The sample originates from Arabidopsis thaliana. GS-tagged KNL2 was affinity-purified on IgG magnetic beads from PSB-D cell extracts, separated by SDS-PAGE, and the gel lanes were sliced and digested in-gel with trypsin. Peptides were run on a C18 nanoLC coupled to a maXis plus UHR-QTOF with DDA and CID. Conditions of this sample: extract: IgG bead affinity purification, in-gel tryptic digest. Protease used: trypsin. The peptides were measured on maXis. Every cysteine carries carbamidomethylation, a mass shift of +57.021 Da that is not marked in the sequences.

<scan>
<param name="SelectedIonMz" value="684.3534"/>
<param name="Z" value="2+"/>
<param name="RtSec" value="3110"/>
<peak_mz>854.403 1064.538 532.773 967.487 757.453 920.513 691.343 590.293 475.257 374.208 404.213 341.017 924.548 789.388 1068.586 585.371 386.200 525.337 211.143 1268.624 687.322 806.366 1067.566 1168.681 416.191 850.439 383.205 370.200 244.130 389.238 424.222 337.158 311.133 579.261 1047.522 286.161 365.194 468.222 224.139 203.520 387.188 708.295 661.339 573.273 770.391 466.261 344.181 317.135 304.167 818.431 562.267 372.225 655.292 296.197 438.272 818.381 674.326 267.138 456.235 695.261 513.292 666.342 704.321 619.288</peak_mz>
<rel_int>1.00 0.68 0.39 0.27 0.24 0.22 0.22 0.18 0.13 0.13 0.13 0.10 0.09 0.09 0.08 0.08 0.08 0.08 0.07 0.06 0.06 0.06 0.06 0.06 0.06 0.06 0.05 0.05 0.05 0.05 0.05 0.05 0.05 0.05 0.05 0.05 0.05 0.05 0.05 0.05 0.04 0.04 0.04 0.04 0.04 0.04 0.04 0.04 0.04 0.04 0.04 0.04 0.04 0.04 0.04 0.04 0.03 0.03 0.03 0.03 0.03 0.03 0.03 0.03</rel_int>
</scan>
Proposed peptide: VGFPIYTWQEK
Match probability: 99%
Mods: none
Molecular formula: C67H94N14O17
Intensity explained: 59%
Bonds covered: 7 of 10
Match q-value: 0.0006
Specificity: one end was not made by the enzyme
Order not fixed by the main ion series: G2-F3, Q9-K11
Assigned peaks: int(PI) = 211.143, b3 = 304.167, int(PIY) = 374.208, b4-H2O = 383.205, y3-H2O = 386.200, y3-NH3 = 387.188, y3 = 404.213, int(TWQ) = 416.191, int(PIYT) = 475.257, y8²⁺ = 532.773, y4 = 590.293, y5 = 691.343, int(PIYTWQ) = 789.388, y6 = 854.403, y7 = 967.487, y8-NH3 = 1047.522, y8 = 1064.538, y10 = 1268.624